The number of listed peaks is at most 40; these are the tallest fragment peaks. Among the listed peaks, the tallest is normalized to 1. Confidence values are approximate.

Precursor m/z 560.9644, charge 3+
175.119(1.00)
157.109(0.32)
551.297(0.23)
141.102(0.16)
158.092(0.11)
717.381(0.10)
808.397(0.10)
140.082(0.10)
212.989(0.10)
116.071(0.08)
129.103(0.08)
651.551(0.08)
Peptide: RPAPEAADRTQALER
Chance of being right: 0.90
PTMs: none | Chemical formula: C69H117N25O24 | Calculated monoisotopic mass: 1679.8703 Da | Error: +0.6 ppm | Bonds covered: 4 of 14 | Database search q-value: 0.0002 | Measured neutral mass: 1679.871 Da | Residues the ladder does not order: R1-E5, A6-D8, T10-E14
Interpreted peaks:
175.119(1.00) y_1
157.109(0.32) y_1-H2O
551.297(0.23) b_5
141.102(0.16) none
158.092(0.11) y_1-NH3
717.381(0.10) y_6
808.397(0.10) b_8
140.082(0.10) none
212.989(0.10) none
116.071(0.08) none
129.103(0.08) none
651.551(0.08) none

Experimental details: The sample material stems from Microbacterium sp. LEw-1055. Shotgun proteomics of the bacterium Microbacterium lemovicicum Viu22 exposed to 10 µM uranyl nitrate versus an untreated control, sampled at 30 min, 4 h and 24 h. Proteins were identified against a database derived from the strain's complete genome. Recorded for this sample: strain: Viu22. Enzymatic digestion was performed using trypsin. MS instrument: Q Exactive HF.